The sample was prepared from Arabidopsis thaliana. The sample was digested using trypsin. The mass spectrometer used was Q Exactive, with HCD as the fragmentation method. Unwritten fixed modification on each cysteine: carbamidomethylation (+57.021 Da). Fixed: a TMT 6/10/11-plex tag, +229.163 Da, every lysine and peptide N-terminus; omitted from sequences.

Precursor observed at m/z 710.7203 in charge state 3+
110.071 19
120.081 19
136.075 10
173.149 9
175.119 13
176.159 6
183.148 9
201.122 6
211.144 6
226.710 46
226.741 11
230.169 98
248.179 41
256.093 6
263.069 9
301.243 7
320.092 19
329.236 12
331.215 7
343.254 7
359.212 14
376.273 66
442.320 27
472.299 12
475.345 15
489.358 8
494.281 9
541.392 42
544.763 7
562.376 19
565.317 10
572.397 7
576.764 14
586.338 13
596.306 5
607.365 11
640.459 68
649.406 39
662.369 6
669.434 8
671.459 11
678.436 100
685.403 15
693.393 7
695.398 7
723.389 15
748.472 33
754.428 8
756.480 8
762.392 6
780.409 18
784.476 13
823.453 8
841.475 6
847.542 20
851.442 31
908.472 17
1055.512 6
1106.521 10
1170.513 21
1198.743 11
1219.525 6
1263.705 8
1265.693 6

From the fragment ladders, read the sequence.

Neutral mass 2129.139 Da (precursor m/z 710.7203, 3+).

y ions read from the C-terminal end; the starting point is water plus a proton (19.018):
y1 376.273: +357.255 = K(+229.16)
y2 475.345: +99.072 = V
y3 562.376: +87.031 = S
y4 649.406: +87.030 = S
y5 748.472: +99.066 = V
y6 847.542: +99.070 = V
From the last y ion up to MH+: 1282.60 = a stretch that the mass alone does not identify

Reading from the N-terminal end, the b series starts at a proton (1.007):
b1 331.215: +330.208 = T with the terminal +229.16
b3 565.317: +234.102 = a mass that would fit A + Y, or F + S, or H + P
b5 723.389: +158.072 = a mass that would fit A + S, or G + T
b6 780.409: +57.020 = G
b7 851.442: +71.033 = A
b8 908.472: +57.030 = G
b9 1055.512: +147.040 = M(+15.99)

b 1055.512 plus y 847.542 differs from the neutral mass plus two protons by 228.10 = a mass that would fit D + L/I, or E + V, or M + P, or N + N

Combined: T[gap 234.102][gap 158.072]GAGM[Oxidation][gap 228.10]VVSSVK. These steps give only the mass of each gap.

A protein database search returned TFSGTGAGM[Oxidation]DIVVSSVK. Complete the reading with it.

- FS: calculated 234.100, observed 234.102
- GT: calculated 158.069, observed 158.072
- DI: calculated 228.111, observed 228.10
Its calculated mass is 2129.144 Da, and the precursor gives 2129.139.

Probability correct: 99%
Fragment ions: 230.169 whole tag | 376.273 y1 | 649.406 y4 | 748.472 y5 | 851.442 b7 | 1170.513 b10 | 847.542 y6 | 120.081 immonium F | 562.376 y3 | 320.092 internal-GM[Oxidation]D | 780.409 b6 | 908.472 b8 | 475.345 y2 | 723.389 b5 | 472.299 y7-NH3^2 | 1106.521 b10-CH4SO | 565.317 b3 | 823.453 a7 | 695.398 a5 | 331.215 b1 | 762.392 b6-H2O | 1055.512 b9